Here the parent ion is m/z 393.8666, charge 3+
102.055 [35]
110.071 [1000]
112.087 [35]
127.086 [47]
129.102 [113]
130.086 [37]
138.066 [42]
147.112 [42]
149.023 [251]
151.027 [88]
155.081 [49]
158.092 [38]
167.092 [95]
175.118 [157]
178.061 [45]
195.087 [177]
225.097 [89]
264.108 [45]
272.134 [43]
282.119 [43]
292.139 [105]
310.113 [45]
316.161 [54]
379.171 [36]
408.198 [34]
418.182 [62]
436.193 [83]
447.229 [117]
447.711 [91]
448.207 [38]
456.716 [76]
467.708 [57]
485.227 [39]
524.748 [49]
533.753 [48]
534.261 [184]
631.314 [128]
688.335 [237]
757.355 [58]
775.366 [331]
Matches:
* LPGHSGPSGTNR, probability 0.99
Formula: C48H78N18O17; Monoisotopic mass: 1178.5792 Da; Precursor mass error: -1.1 ppm; Matched intensity: 80%; Backbone bonds with an ion: 9 of 11; Cleavage: one end was not made by the enzyme; Order not fixed by the main ion series: G9-N11
Marked peaks: y1+ 175.118 | y4+ 447.229 | y5+ 534.261 | y6+ 631.314 | y6++ 316.161 | y7+ 688.335 | y8+ 775.366 | y9++ 456.716 | y10++ 485.227 | y11++ 533.753 | y1-NH3+ 158.092 | y2-NH3+ 272.134 | y8-H2O+ 757.355 | y9-H2O++ 447.711 | y9-NH3++ 448.207 | y11-H2O++ 524.748 | internal PG-CO 127.086 | internal PG 155.081 | internal GH-CO 167.092 | internal GH 195.087 | internal HS 225.097 | internal GHS-H2O 264.108 | internal GHS 282.119 | internal PGH 292.139 | internal PGHS 379.171 | internal PGHSG 436.193 | immonium H 110.071 | immonium R-NH3 112.087

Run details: The sample was prepared from Rattus norvegicus. Conditions of this sample: method: nanoLC-MS/MS, data-dependent acquisition, label-free. The digest was prepared with trypsin.